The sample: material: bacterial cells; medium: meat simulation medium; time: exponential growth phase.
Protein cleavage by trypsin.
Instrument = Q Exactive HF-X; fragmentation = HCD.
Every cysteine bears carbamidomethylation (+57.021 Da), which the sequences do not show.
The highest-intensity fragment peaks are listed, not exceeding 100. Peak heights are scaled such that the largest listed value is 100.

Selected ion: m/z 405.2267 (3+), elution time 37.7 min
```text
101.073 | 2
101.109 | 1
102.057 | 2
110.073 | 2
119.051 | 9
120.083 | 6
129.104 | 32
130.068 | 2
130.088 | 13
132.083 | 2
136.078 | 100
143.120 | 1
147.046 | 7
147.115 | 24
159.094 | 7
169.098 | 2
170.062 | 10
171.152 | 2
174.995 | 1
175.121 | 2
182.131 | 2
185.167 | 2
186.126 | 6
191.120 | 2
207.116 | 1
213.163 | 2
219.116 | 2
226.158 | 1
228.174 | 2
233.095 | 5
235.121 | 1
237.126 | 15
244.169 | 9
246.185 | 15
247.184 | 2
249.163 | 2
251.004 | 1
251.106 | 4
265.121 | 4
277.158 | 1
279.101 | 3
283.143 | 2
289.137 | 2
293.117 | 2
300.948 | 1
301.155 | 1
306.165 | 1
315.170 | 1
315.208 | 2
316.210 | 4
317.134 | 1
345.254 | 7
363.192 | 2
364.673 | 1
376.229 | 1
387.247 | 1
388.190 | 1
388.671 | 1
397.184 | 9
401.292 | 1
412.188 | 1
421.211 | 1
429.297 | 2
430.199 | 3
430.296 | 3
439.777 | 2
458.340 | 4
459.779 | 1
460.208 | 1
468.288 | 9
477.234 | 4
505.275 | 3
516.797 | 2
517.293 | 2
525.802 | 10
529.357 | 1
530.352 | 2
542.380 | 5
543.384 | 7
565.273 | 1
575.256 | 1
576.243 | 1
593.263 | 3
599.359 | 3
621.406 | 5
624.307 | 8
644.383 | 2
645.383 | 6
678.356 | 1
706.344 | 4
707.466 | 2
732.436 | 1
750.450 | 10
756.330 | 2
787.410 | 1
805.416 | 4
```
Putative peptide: YDGKEYLVVK (secure, 99%)
Formula: C57H88N12O17 | Mass error: +15.8 ppm | Intensity explained: 61% | Bond coverage: 9 of 9 | Protein: Co-chaperonin GroES (groES, A0AAW9JQ77) | Residues: 76-85 | Protein's organism: Carnobacterium maltaromaticum | Neutral mass: 1212.658 Da | Residues whose order the peaks leave open: none
Explained peaks: 101.109 -> immonium K | 102.057 -> immonium E | 129.104 -> y1-H2O | 130.088 -> y1-NH3 | 136.078 -> immonium Y | 147.115 -> y1 | 185.167 -> internal LV-CO | 186.126 -> internal GK | 213.163 -> internal LV | 228.174 -> y2-H2O | 246.185 -> y2 | 249.163 -> internal YL-CO | 251.106 -> a2 | 265.121 -> internal EY-CO | 277.158 -> internal YL | 279.101 -> b2 | 293.117 -> internal EY | 301.155 -> internal DGK | 315.170 -> internal GKE | 345.254 -> y3 | 376.229 -> internal YLV | 421.211 -> internal KEY | 430.199 -> internal DGKE | 439.777 -> y7^2 | 458.340 -> y4 | 459.779 -> y8-NH3^2 | 468.288 -> y8^2 | 505.275 -> internal EYLV | 516.797 -> y9-H2O^2 | 517.293 -> y9-NH3^2 | 525.802 -> y9^2 | 565.273 -> a5 | 575.256 -> b5-H2O | 576.243 -> b5-NH3 | 593.263 -> b5 | 621.406 -> y5 | 732.436 -> y6-H2O | 750.450 -> y6 | 756.330 -> b6